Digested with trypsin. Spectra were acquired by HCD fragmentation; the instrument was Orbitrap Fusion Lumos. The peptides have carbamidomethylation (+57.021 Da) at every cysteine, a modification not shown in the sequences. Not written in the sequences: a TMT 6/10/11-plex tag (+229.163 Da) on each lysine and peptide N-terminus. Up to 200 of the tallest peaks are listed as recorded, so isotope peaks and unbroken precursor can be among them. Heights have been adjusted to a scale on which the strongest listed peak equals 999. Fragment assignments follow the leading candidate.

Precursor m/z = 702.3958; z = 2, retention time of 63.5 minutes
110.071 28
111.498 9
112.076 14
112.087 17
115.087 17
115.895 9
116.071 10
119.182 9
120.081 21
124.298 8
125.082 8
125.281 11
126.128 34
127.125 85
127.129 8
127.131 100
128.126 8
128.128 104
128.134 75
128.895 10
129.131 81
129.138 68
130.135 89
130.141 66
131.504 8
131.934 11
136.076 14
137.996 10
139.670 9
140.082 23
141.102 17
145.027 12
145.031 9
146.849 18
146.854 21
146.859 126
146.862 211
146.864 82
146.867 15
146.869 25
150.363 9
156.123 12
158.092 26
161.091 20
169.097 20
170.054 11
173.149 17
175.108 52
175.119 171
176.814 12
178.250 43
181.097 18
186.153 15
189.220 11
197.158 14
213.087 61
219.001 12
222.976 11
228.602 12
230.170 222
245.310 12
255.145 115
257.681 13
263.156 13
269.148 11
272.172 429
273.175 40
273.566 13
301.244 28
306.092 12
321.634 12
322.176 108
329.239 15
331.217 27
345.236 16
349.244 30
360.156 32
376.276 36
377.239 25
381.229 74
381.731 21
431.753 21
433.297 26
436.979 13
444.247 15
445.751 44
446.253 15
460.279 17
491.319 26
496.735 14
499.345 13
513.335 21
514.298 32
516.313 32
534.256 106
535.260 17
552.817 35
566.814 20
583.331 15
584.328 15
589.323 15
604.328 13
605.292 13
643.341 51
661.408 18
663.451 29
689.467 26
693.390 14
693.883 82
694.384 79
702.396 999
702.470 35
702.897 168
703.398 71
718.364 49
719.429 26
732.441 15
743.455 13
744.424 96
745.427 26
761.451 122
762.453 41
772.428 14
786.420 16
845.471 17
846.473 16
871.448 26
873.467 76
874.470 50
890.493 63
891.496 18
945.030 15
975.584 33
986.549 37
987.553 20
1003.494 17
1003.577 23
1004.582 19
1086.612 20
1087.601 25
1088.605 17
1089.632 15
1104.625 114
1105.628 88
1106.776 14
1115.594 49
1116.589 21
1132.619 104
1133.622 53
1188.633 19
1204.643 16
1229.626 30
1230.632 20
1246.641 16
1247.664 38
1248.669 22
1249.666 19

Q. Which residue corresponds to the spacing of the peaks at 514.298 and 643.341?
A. The spacing comes out at 129.043. That corresponds to glutamate (E), residue mass 129.043.

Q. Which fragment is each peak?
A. 702.396 is precursor(2+); 272.172 is y2; 230.170 is cleaved tag; 175.119 is y1; 702.897 is precursor(2+) iso1; 761.451 is b4; 255.145 is y2-NH3; 1104.625 is a7; 322.176 is y5(2+); 128.128 is reporter; 1132.619 is b7; 127.131 is reporter; 744.424 is b4-NH3; 130.135 is reporter; 1105.628 is a7 iso1; 127.125 is reporter; 693.883 is precursor-NH3(2+); 129.131 is reporter; 694.384 is precursor-NH3(2+) iso1; 873.467 is b5-NH3; 128.134 is reporter; 381.229 is b4(2+); 703.398 is precursor(2+) iso2; 129.138 is reporter; 130.141 is reporter; 890.493 is b5; 1133.622 is b7 iso1; 643.341 is y5; 874.470 is b5-NH3 iso1; 1115.594 is b7-NH3; 445.751 is b5(2+); 762.453 is b4 iso1; 273.175 is y2 iso1; 986.549 is b6-NH3; 126.128 is reporter; 975.584 is a6; 516.313 is b2-NH3; 514.298 is y4; 349.244 is a1; 745.427 is b4-NH3 iso1; 871.448 is y7; 158.092 is y1-NH3; 377.239 is b1; 1003.577 is b6; 381.731 is b4(2+) iso1; 1116.589 is b7-NH3 iso1; 120.081 is imm F; 566.814 is b7(2+); 987.553 is b6-NH3 iso1; 1004.582 is b6 iso1; 891.496 is b5 iso1; 112.087 is imm R-NH3; 446.253 is b5(2+) iso1; 693.390 is precursor-H2O(2+); 128.126 is reporter; 127.129 is reporter

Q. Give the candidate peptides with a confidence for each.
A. {"FRIDELEPR": 0.99}

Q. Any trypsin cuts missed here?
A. 1, namely after R2.

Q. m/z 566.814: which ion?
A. The ion at m/z 566.814 is b7(2+), corresponding to the first 7 residues (FRIDELE), charge 2+.

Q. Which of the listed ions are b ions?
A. b1, b4, b5, b6 and b7.